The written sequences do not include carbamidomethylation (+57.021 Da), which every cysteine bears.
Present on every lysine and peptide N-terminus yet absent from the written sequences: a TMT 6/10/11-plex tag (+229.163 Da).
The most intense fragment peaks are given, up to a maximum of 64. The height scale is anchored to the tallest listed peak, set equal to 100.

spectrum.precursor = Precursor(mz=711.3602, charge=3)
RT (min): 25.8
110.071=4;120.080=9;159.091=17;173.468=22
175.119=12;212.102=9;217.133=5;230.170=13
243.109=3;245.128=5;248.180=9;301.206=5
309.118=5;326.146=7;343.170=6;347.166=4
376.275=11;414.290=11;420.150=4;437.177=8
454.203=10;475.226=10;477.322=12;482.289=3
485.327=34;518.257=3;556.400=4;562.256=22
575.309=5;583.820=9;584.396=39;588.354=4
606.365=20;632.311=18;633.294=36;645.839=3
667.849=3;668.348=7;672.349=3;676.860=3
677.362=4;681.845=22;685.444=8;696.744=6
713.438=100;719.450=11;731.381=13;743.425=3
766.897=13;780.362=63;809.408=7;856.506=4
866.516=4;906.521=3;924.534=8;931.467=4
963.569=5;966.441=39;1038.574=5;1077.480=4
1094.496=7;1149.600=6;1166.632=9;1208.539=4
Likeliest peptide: ALAVEPNNQWFASGAGDR
Reliability: confident, 99%
Other possibilities: none found
Elemental formula: C91[13C]4H143N26[15N]O29; Monoisotopic mass: 2131.0650 Da; Mass error: -2.9 ppm; Bonds covered: 14 of 17; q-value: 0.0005; Protein match: Pre-mRNA-splicing factor PRP46 (CTHT_0008910, G0S066); Protein positions: 192-209; Precursor neutral mass: 2131.059 Da
Peak identities: 713.438 b_5, 780.362 y_8, 966.441 y_9, 584.396 b_4, 633.294 y_7, 485.327 b_3, 562.256 y_6, 159.091 immonium W, 230.170 tag ion, 175.119 y_1, 414.290 b_2, 454.203 PNNQ internal, 475.226 y_5, 1166.632 b_9, 120.080 immonium F, 212.102 PN internal, 924.534 b_7, 685.444 a_5, 326.146 PNN internal, 1094.496 y_10, 1149.600 b_9-17, 301.206 b_1, 1038.574 b_8, 1208.539 y_11, 347.166 y_3, 556.400 a_4, 1077.480 y_10-17, 906.521 b_7-18, 243.109 NQ internal

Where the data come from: Species: Thermochaetoides thermophila. Experimental condition: strain: CGMCC 3.17990; material: mycelium; medium: CCM medium; time: 3 days growth; temperature: 30, 50 and 55 °C mixed in one TMT set; fraction: 5. The protease here was trypsin. The mass spectrometer used was Q Exactive Plus, with HCD as the fragmentation method.